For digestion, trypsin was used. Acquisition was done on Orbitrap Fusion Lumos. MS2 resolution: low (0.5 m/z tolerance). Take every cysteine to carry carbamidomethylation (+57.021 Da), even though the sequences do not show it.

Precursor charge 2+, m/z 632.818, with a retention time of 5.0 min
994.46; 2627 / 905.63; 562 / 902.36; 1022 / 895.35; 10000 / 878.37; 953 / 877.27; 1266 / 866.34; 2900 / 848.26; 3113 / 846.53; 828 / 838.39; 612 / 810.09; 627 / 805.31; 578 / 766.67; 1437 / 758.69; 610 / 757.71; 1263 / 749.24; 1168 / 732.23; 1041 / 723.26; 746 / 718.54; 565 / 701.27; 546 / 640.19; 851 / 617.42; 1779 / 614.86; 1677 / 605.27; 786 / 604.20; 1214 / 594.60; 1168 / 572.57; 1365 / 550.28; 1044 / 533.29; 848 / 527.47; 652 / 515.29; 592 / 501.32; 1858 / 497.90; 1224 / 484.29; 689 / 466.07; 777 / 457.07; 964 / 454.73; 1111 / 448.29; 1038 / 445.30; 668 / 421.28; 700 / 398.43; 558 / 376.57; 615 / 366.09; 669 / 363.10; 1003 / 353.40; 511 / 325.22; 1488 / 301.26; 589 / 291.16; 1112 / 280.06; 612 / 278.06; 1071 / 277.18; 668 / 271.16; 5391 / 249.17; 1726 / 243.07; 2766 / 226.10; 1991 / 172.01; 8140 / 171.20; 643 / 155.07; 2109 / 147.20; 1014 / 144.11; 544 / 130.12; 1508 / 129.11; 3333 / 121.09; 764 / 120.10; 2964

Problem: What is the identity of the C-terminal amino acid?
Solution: Lysine, i.e. K.

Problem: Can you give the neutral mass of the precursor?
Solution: Multiplying (m/z − 1.00728) by 2 gives a neutral mass of 1263.621 Da.

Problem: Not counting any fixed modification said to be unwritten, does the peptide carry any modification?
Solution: Nope.

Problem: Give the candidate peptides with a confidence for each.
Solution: GNVVGGRFDTDK [99%]

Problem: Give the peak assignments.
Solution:
- y1 +K, 147.20
- y3 +TD, 363.10
- y7, 838.39
- y8 +G, 895.35
- y8 2+, 448.29
- y9 +V, 994.46
- y9 2+, 497.90
- y11 2+ +NV, 604.20
- b2 +GN, 172.01
- b3 +V, 271.16
- b6 +VGG, 484.29
- b7 +R, 640.19
- b9 +FD, 902.36
- y1-H2O, 129.11
- b2-NH3, 155.07
- b6-H2O, 466.07
- a2, 144.11
- a3, 243.07
- immonium F, 120.10